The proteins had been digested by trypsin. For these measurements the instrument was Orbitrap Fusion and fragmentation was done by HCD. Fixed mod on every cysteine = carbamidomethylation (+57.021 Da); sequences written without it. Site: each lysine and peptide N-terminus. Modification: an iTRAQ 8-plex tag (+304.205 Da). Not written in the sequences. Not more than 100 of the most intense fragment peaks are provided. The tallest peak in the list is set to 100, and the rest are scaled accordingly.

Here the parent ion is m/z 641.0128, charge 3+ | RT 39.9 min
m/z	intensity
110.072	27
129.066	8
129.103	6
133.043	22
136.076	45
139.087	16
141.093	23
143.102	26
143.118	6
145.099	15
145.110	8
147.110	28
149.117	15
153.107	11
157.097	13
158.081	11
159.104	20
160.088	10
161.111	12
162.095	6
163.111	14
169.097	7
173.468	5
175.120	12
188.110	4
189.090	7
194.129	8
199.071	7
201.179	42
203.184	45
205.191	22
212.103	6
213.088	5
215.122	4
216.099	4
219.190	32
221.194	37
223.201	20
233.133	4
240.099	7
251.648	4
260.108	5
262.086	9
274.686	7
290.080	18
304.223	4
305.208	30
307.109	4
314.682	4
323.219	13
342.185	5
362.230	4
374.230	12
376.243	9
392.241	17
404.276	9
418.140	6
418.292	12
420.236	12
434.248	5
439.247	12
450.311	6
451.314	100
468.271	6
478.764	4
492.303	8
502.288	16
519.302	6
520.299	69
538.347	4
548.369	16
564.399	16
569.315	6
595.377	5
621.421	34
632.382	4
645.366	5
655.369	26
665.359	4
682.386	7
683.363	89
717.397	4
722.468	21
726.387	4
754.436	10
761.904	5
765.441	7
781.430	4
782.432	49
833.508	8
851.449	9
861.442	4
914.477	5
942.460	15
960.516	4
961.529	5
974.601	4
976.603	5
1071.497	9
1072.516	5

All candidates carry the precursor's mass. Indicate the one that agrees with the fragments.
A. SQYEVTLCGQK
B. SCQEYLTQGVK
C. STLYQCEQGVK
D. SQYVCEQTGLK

D, which is SQYVCEQTGLK. The counts of b and y ions that match are 4 for A, 2 for B, 2 for C and 10 for D.

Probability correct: 0.99
Peak labels: 451.31 (y1), 683.36 (b3), 520.30 (b2), 782.43 (b4), 136.08 (imm. Y), 621.42 (y3), 655.37 (a3), 133.04 (imm. C(cam)), 722.47 (y4), 392.24 (b1), 564.40 (y2), 502.29 (b2-H2O), 942.46 (b5), 754.44 (a4), 1071.50 (b6), 833.51 (y5-NH3), 492.30 (a2), 418.14 (int. CEQ), 665.36 (b3-H2O)